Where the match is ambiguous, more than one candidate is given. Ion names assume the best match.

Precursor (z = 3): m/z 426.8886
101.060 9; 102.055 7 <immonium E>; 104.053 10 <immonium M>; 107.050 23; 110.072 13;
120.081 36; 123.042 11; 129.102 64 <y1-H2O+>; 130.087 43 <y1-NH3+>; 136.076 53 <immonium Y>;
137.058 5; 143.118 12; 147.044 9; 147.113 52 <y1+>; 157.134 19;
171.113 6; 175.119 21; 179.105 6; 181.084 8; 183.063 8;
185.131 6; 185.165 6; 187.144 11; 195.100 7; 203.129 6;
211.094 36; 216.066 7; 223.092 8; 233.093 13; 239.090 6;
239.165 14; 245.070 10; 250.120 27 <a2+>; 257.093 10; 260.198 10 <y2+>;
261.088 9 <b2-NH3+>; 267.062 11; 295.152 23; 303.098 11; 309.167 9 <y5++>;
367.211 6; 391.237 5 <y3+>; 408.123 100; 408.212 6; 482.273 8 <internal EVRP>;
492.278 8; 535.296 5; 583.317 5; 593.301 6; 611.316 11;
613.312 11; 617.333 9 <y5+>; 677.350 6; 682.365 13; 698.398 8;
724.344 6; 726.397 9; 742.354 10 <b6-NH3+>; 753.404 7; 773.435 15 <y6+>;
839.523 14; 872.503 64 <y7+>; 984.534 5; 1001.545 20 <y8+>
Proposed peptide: NYEVRPEMLK (0.99)
PTMs: none; Calculated monoisotopic mass: 1277.6438 Da; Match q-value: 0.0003; Protein: Nucleolar complex protein 3 homolog (NOC3L, Q8WTT2); Protein positions: 413-422; Protein's organism: Homo sapiens; Observed mass: 1277.644 Da

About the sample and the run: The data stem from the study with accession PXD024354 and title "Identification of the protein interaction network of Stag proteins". Derived from Homo sapiens. Conditions of this sample: strain: HCT116 RAD21-mAID-mClover OsTIR1; material: chromatin-bound protein immunoprecipitate. The sample was digested using trypsin. Data acquired on Q Exactive. Fragment m/z values are singly charged equivalents where a charge could be assigned, and as recorded otherwise.